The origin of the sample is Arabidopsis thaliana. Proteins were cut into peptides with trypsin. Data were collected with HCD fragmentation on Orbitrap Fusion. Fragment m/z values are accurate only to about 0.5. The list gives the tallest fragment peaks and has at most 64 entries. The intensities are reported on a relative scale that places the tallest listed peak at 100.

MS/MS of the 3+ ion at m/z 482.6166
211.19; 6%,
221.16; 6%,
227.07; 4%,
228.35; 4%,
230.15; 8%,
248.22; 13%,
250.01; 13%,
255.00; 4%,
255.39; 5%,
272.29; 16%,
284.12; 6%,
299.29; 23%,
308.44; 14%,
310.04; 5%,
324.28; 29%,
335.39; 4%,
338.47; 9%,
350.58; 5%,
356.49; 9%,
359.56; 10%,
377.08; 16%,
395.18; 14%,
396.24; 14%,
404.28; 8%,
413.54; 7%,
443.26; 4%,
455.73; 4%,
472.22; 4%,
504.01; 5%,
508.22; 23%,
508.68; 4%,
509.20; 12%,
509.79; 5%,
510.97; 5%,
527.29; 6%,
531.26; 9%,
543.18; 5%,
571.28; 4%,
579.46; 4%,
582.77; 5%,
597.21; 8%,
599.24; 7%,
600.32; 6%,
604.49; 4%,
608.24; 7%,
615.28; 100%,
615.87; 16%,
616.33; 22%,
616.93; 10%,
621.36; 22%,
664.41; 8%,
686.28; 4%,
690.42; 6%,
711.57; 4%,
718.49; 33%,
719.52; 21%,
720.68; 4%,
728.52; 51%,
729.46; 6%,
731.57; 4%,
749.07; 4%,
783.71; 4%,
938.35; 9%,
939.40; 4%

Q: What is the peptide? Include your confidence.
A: TLREDLPLLFTK (secure, 99%)

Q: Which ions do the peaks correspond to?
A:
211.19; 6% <?>,
221.16; 6% <?>,
227.07; 4% <?>,
228.35; 4% <?>,
230.15; 8% <y2-H2O+>,
248.22; 13% <y2+>,
250.01; 13% <?>,
255.00; 4% <?>,
255.39; 5% <?>,
272.29; 16% <?>,
284.12; 6% <?>,
299.29; 23% <?>,
308.44; 14% <b5++>,
310.04; 5% <?>,
324.28; 29% <?>,
335.39; 4% <?>,
338.47; 9% <?>,
350.58; 5% <?>,
356.49; 9% <?>,
359.56; 10% <y6++>,
377.08; 16% <?>,
395.18; 14% <y3+>,
396.24; 14% <?>,
404.28; 8% <?>,
413.54; 7% <?>,
443.26; 4% <?>,
455.73; 4% <?>,
472.22; 4% <?>,
504.01; 5% <?>,
508.22; 23% <y4+>,
508.68; 4% <?>,
509.20; 12% <?>,
509.79; 5% <?>,
510.97; 5% <?>,
527.29; 6% <?>,
531.26; 9% <?>,
543.18; 5% <?>,
571.28; 4% <?>,
579.46; 4% <?>,
582.77; 5% <?>,
597.21; 8% <?>,
599.24; 7% <?>,
600.32; 6% <?>,
604.49; 4% <?>,
608.24; 7% <?>,
615.28; 100% <b5+>,
615.87; 16% <?>,
616.33; 22% <?>,
616.93; 10% <?>,
621.36; 22% <y5+>,
664.41; 8% <?>,
686.28; 4% <?>,
690.42; 6% <?>,
711.57; 4% <?>,
718.49; 33% <y6+>,
719.52; 21% <?>,
720.68; 4% <?>,
728.52; 51% <b6+>,
729.46; 6% <b6+ iso1>,
731.57; 4% <?>,
749.07; 4% <?>,
783.71; 4% <?>,
938.35; 9% <b8+>,
939.40; 4% <b8+ iso1>

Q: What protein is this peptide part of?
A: (thale cress) hypothetical protein (At1g79510, A0A654ES10), residues 94 to 105 (other genes whose proteins hold it: 2).

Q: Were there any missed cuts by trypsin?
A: 1 altogether: after R3.

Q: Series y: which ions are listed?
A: y2, y3, y4, y5 and y6.

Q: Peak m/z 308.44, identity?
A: At m/z 308.44 the ion is b5++, which denotes the first 5 residues (TLRED), charge 2+.